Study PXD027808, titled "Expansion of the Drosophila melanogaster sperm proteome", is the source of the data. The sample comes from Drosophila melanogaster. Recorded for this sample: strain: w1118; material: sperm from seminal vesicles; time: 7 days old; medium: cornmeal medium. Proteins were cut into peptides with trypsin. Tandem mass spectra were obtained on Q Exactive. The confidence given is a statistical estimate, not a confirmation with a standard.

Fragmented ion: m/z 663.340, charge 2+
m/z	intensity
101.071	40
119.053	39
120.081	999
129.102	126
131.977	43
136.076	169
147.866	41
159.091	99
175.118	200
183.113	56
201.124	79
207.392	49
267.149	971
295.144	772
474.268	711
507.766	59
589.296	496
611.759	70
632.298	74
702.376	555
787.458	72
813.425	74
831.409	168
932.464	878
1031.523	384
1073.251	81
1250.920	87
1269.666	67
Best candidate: FFVTEIN(deam)AVER
Conf.: 99%
Modified residues: deamidation on N7
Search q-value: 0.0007
Protein match: Dynein-1, subspecies f (Dhc98D, Q9VAV5)
Residues: 875-885
Organism: Drosophila melanogaster
Measured neutral mass: 1324.665 Da
Fragment annotation:
101.071	40	unassigned
119.053	39	unassigned
120.081	999	imm(F)
129.102	126	unassigned
131.977	43	unassigned
136.076	169	unassigned
147.866	41	unassigned
159.091	99	unassigned
175.118	200	y_1
183.113	56	internal-VT-H2O
201.124	79	internal-VT
207.392	49	unassigned
267.149	971	a_2
295.144	772	b_2
474.268	711	y_4
507.766	59	y_9-NH3++
589.296	496	y_5
611.759	70	unassigned
632.298	74	unassigned
702.376	555	y_6
787.458	72	unassigned
813.425	74	y_7-H2O
831.409	168	y_7
932.464	878	y_8
1031.523	384	y_9
1073.251	81	unassigned
1250.920	87	unassigned
1269.666	67	unassigned